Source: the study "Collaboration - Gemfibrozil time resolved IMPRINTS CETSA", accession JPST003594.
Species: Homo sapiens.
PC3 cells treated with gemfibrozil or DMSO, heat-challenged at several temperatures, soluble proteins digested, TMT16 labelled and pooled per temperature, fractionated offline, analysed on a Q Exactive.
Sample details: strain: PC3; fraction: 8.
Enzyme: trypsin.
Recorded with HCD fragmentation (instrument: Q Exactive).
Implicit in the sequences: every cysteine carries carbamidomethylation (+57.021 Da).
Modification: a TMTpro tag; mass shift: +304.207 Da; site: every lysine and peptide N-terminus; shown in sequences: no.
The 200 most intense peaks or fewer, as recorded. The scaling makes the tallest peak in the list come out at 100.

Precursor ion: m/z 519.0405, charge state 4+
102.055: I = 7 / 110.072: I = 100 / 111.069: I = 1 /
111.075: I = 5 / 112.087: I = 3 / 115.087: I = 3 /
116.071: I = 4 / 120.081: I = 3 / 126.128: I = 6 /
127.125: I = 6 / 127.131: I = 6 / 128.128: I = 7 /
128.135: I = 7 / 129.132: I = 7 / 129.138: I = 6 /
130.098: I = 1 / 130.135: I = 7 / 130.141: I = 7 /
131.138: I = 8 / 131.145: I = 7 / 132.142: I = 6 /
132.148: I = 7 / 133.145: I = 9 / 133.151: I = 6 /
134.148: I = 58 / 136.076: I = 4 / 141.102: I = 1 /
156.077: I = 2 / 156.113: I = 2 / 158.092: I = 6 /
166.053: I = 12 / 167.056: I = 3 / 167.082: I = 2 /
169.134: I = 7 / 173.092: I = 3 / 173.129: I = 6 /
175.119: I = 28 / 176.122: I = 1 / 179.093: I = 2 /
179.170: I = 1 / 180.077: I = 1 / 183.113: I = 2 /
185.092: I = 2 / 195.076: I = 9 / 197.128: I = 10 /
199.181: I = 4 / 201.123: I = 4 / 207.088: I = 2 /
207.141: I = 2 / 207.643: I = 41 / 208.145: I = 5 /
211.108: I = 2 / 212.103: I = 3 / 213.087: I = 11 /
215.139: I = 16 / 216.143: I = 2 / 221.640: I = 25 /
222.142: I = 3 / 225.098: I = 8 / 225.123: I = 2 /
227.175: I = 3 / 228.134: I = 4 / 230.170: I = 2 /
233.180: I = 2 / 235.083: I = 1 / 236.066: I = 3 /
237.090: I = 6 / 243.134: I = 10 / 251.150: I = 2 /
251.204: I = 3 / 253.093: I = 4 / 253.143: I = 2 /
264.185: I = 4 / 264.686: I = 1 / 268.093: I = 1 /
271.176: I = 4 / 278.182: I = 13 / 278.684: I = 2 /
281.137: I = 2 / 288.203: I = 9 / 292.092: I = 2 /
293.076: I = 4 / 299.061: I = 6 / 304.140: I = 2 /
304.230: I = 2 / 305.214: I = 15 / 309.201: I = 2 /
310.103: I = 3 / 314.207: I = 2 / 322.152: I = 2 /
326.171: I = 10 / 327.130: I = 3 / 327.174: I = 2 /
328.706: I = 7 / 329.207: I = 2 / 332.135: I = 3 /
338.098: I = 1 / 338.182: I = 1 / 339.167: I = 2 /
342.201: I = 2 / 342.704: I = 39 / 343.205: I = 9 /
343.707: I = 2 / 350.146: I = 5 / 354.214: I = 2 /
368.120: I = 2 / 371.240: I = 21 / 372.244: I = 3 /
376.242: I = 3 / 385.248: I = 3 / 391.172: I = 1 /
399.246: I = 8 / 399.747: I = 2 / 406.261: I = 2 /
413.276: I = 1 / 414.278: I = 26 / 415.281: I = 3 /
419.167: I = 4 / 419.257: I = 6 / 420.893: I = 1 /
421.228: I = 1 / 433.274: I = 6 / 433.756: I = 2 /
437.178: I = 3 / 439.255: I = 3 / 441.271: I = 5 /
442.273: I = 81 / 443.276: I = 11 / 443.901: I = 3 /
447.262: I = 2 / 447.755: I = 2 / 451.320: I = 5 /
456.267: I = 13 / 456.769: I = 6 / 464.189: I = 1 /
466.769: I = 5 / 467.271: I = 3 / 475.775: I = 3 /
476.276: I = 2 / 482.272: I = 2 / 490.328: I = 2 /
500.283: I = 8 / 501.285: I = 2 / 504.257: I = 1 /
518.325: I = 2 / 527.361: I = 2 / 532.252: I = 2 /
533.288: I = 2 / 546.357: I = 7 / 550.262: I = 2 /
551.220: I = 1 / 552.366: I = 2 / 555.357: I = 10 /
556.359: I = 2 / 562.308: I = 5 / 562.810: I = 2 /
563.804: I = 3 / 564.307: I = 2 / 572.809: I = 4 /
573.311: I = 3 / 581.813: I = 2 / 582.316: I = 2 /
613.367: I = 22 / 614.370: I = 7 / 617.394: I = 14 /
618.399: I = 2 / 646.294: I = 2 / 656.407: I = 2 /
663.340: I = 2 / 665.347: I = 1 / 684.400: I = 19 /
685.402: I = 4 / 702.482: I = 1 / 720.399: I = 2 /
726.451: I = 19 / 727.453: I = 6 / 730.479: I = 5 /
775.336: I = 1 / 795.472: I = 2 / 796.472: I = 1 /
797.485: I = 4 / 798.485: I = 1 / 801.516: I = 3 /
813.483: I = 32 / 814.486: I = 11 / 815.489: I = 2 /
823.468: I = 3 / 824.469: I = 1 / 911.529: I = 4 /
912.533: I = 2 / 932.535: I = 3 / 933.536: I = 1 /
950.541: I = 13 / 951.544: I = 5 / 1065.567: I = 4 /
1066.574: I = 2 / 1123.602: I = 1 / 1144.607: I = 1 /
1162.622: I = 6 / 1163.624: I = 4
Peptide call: HLEINPDHSIIET[Dehydrated]LR
Reliability: 0.90
Modifications: dehydration on T13 | Formula: C86[13C]7H150N24[15N]2O27 | Calculated mass: 2072.1339 Da | Error: -0.5 ppm | Explained intensity: 78% | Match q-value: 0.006 | Protein: Heat shock protein HSP 90-alpha (HSP90AA1, P07900) | Organism: Homo sapiens | Order not fixed by the main ion series: none
Fragment assignments: [(102.055, "immonium E"), (110.072, "immonium H"), (111.075, "immonium H 13C"), (112.087, "immonium R-NH3"), (126.128, "reporter"), (127.125, "reporter"), (127.131, "reporter"), (128.128, "reporter"), (128.135, "reporter"), (129.132, "reporter"), (129.138, "reporter"), (130.135, "reporter"), (130.141, "reporter"), (131.138, "reporter"), (131.145, "reporter"), (132.142, "reporter"), (132.148, "reporter"), (133.145, "reporter"), (133.151, "reporter"), (134.148, "reporter"), (158.092, "y1-NH3"), (169.134, "internal-T[Dehydrated]L-CO"), (173.129, "internal-SI-CO"), (175.119, "y1"), (176.122, "y1 13C"), (183.113, "internal-SI-H2O"), (185.092, "internal-PD-CO"), (197.128, "internal-T[Dehydrated]L"), (199.181, "internal-II-CO"), (201.123, "internal-SI"), (207.088, "internal-HS-H2O"), (212.103, "internal-NP"), (213.087, "internal-PD"), (215.139, "internal-LE-CO"), (216.143, "internal-LE-CO 13C"), (221.640, "b1++"), (222.142, "b1++ 13C"), (225.098, "internal-HS"), (225.123, "internal-LE-H2O"), (227.175, "internal-II"), (228.134, "internal-IN"), (243.134, "internal-LE"), (253.093, "internal-DH"), (271.176, "y2-NH3"), (278.182, "b2++"), (278.684, "b2++ 13C"), (288.203, "y2"), (305.214, "whole tag"), (314.207, "internal-SII"), (326.171, "internal-IET[Dehydrated]"), (327.130, "internal-NPD"), (327.174, "internal-IET[Dehydrated] 13C"), (338.182, "internal-HSI"), (342.704, "b3++"), (343.205, "b3++ 13C"), (343.707, "b3++ 13C2"), (350.146, "internal-PDH"), (354.214, "y3-NH3"), (371.240, "y3"), (372.244, "y3 13C"), (399.246, "b4++"), (399.747, "b4++ 13C"), (414.278, "a1"), (415.281, "a1 13C"), (420.893, "b8+++"), (421.228, "b8+++ 13C"), (437.178, "internal-PDHS"), (439.255, "internal-IIET[Dehydrated]"), (442.273, "b1"), (443.276, "b1 13C"), (447.262, "b5-H2O++"), (447.755, "b5-NH3++"), (456.267, "b5++"), (456.769, "b5++ 13C"), (464.189, "internal-NPDH"), (466.769, "y8-H2O++"), (467.271, "y8-H2O++ 13C"), (475.775, "y8++"), (476.276, "y8++ 13C"), (482.272, "y4-H2O"), (500.283, "y4"), (501.285, "y4 13C"), (527.361, "a2"), (533.288, "y9++"), (550.262, "internal-PDHSI"), (555.357, "b2"), (556.359, "b2 13C"), (562.308, "b7++"), (562.810, "b7++ 13C"), (572.809, "y10-H2O++"), (573.311, "y10-H2O++ 13C"), (581.813, "y10++"), (582.316, "y10++ 13C"), (613.367, "y5"), (614.370, "y5 13C"), (656.407, "a3"), (665.347, "b9-H2O++"), (684.400, "b3"), (685.402, "b3 13C"), (726.451, "y6"), (727.453, "y6 13C"), (795.472, "y7-H2O"), (796.472, "y7-H2O 13C"), (797.485, "b4"), (798.485, "b4 13C"), (813.483, "y7"), (814.486, "y7 13C"), (815.489, "y7 13C2"), (911.529, "b5"), (912.533, "b5 13C"), (932.535, "y8-H2O"), (933.536, "y8-H2O 13C"), (950.541, "y8"), (951.544, "y8 13C"), (1065.567, "y9"), (1066.574, "y9 13C"), (1123.602, "b7"), (1144.607, "y10-H2O"), (1162.622, "y10"), (1163.624, "y10 13C")]